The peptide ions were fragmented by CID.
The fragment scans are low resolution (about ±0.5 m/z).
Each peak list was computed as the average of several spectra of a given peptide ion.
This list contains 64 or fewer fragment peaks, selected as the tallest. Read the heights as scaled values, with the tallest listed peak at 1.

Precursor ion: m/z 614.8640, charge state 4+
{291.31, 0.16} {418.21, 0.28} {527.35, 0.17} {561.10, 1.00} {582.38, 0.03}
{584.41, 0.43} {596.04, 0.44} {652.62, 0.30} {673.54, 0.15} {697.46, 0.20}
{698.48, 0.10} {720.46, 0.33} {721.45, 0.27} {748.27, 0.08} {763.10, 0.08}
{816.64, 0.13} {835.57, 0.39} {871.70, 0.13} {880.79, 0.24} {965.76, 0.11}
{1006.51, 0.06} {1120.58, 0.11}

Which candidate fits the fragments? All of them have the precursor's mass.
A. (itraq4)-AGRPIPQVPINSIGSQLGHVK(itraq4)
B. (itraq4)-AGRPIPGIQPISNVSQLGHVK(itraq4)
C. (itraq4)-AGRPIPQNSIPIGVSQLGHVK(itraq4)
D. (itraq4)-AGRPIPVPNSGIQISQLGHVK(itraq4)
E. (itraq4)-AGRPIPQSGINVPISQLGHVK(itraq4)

Best fit: D
Matched b and y fragment ions: 9 for A, 8 for B, 8 for C, 13 for D and 9 for E.

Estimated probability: 0.99
Annotated peaks: y1+ 291.31 | y3+ 527.35 | y4+ 584.41 | y5+ 697.46 | y13++ 763.10 | b7+ 835.57 | b7++ 418.21 | b11++ 596.04 | b12++ 652.62 | b15++ 816.64 | b16++ 880.79 | b18++ 965.76 | y18-NH3++ 1006.51 | b16-H2O++ 871.70 | y5+ isotope 698.48